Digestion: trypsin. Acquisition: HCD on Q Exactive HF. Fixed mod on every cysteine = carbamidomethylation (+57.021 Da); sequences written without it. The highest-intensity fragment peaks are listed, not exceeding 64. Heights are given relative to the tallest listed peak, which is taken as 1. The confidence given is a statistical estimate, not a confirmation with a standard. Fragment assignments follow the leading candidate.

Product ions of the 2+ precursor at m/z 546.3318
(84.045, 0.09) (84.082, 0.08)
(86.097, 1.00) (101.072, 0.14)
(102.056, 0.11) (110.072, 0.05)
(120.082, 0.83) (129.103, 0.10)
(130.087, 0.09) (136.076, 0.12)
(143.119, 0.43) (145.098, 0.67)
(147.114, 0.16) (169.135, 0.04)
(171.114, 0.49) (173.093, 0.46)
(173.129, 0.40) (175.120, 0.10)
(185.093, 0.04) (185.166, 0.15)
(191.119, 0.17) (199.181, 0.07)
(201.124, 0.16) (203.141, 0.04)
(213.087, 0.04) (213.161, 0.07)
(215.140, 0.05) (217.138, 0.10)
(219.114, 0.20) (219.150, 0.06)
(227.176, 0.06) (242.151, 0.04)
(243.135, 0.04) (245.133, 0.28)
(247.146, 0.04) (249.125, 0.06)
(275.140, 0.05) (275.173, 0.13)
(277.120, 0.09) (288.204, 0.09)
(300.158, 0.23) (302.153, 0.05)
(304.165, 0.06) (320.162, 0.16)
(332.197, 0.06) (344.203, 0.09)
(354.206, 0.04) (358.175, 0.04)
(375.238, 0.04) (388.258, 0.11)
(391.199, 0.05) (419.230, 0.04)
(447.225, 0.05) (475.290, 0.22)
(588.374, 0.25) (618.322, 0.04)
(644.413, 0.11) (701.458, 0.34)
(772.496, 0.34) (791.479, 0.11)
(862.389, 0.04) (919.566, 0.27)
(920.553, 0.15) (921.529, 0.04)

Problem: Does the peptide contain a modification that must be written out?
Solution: Nope.

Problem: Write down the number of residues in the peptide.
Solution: 11 amino acid residues.

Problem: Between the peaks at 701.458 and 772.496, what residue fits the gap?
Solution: Gap of 71.038 observed, consistent with residue mass 71.037 for alanine (A).

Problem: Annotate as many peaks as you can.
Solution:
147.114,y1 +K
275.173,y3 +GA
388.258,y4 +L
475.290,y5 +S
588.374,y6 +L
701.458,y7 +L
772.496,y8 +A
919.566,y9 +F
173.093,b2 +TA
320.162,b3 +F
391.199,b4 +A
129.103,y1-H2O
130.087,y1-NH3
201.124,y2-NH3
302.153,b3-H2O
145.098,a2
143.119,int. LG-CO
171.114,int. LG
191.119,int. AF-CO
199.181,int. LL-CO
219.114,int. AF
227.176,int. LL
242.151,int. LGA
332.197,int. FAL
84.082,imm(K-NH3)
86.097,imm(L/I)
120.082,imm(F)

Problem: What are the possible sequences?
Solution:
1) TAFALLSLGAK (99%)